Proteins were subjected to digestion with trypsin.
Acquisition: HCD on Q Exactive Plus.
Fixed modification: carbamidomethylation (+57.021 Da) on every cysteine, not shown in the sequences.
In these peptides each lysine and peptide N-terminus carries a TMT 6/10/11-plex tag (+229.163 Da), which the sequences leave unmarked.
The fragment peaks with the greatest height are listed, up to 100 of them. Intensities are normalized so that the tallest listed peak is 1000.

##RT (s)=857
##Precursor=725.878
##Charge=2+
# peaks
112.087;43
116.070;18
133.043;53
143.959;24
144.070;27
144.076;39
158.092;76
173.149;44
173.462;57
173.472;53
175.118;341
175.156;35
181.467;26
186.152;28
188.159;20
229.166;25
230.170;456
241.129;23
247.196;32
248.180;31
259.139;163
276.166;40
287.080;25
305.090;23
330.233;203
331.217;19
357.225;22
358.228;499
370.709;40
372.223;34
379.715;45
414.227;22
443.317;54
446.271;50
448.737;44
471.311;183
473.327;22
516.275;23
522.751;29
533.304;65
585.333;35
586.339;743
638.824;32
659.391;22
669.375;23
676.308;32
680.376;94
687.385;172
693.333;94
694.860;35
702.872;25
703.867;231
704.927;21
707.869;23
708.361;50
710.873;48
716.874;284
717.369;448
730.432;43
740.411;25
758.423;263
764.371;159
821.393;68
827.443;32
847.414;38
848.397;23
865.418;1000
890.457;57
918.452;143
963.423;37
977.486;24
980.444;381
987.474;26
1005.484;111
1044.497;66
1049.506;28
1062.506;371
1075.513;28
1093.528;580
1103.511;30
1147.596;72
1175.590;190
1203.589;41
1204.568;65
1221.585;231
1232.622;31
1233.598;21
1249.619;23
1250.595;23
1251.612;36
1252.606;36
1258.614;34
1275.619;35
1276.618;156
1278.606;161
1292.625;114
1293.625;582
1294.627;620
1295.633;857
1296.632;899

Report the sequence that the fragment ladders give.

From precursor m/z 725.878 and charge 2+, the neutral mass comes to 1449.741 Da.

y series, read from the C-terminus, beginning at water plus a proton (19.018):
y1 175.118: +156.100 = R
y2 276.166: +101.048 = T
y4 446.271: +170.105 = a gap that fits A + V, or G + L/I (order open)
y5 533.304: +87.033 = S
y6 693.333: +160.029 = C(+57.02)
y7 764.371: +71.038 = A
y8 865.418: +101.047 = T
y9 980.444: +115.026 = D
y10 1093.528: +113.084 = L/I
Between the last y ion and the whole peptide (MH+): 357.22 = Q with the terminal +229.16

b ions: N-terminus first, starting mass one proton (1.007):
b1 358.228: +357.221 = Q with the terminal +229.16
b2 471.311: +113.083 = L/I
b3 586.339: +115.028 = D
b4 687.385: +101.046 = T
b5 758.423: +71.038 = A
b6 918.452: +160.029 = C(+57.02)
b7 1005.484: +87.032 = S
b8 1062.506: +57.022 = G
b9 1175.590: +113.084 = L/I
MH+ less water exceeds the last b ion by 257.15, corresponding to a gap that fits R + T (order open)

Record: peptide QLDTACSGLTR, matched; mass 1449.745 Da, calculated. Caveat: nothing in these steps tells L from I.

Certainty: very high
Assigned peaks: 112.087: Imm-R-NH3 | 133.043: Imm-C(cam) | 158.092: y1-NH3 | 175.118: y1 | 230.170: tag ion | 259.139: y2-NH3 | 276.166: y2 | 287.080: internal-CSG-H2O | 305.090: internal-CSG | 330.233: a1 | 358.228: b1 | 372.223: y3-NH3 | 443.317: a2 | 446.271: y4 | 471.311: b2 | 516.275: y5-NH3 | 533.304: y5 | 586.339: b3 | 659.391: a4 | 669.375: b4-H2O | 676.308: y6-NH3 | 687.385: b4 | 693.333: y6 | 716.874: precursor-H2O++ | 717.369: precursor-NH3++ | 730.432: a5 | 740.411: b5-H2O | 758.423: b5 | 764.371: y7 | 847.414: y8-H2O | 848.397: y8-NH3 | 865.418: y8 | 890.457: a6 | 918.452: b6 | 963.423: y9-NH3 | 977.486: a7 | 980.444: y9 | 987.474: b7-H2O | 1005.484: b7 | 1044.497: b8-H2O | 1062.506: b8 | 1075.513: y10-H2O | 1093.528: y10 | 1147.596: a9 | 1175.590: b9